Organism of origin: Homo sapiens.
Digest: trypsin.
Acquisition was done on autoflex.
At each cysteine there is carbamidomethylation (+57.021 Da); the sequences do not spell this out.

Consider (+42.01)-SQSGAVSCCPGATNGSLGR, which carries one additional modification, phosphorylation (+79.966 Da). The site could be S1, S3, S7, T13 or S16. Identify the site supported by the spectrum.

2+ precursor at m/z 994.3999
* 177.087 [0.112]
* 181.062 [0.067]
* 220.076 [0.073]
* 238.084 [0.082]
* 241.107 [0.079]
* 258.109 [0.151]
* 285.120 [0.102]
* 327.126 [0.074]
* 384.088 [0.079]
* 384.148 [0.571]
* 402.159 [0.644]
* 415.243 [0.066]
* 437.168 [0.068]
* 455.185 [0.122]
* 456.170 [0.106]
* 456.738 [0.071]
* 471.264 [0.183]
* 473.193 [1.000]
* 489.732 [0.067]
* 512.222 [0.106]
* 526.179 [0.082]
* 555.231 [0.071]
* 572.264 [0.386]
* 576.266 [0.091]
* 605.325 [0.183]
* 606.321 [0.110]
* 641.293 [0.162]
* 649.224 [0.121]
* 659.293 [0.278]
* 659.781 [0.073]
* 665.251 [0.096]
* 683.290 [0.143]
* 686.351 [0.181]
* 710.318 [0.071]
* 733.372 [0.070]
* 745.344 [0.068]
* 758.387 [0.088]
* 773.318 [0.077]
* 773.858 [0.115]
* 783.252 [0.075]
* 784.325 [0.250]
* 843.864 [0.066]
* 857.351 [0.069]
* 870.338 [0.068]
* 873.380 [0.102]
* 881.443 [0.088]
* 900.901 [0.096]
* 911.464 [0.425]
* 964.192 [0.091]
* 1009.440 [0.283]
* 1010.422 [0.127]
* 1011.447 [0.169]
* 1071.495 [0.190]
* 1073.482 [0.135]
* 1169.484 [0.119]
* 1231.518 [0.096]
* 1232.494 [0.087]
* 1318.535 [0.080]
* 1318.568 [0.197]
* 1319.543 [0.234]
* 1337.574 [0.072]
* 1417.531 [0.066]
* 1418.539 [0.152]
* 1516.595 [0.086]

Site assignment: S16 ((+42.01)-SQSGAVSCCPGATNGS(+79.97)LGR). It is S16, and not T13, that fits y4 at 512.222 and y6 at 683.290. The observation of b7 at 659.293, y7 at 784.325 and y10 at 1009.440 is consistent with S16 and inconsistent with S7. Fits S16, not S3: b4 at 402.159, b5 at 473.193 and b6 at 572.264.

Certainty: high
Assignments:
mz,ion
258.109,b2
327.126,b3-H2O
384.148,b4-H2O
402.159,b4
455.185,b5-H2O
456.170,b5-NH3
471.264,y5-H3PO4
473.193,b5
512.222,y4
555.231,b6-NH3
572.264,b6
641.293,b7-H2O
659.293,b7
659.781,y13-H3PO4++
665.251,y12++
683.290,y6
686.351,y7-H3PO4
784.325,y7
857.351,y17-NH3++
911.464,y10-H3PO4
1009.440,y10
1071.495,y11-H3PO4
1169.484,y11
1231.518,y12-H3PO4
1318.568,y13-H3PO4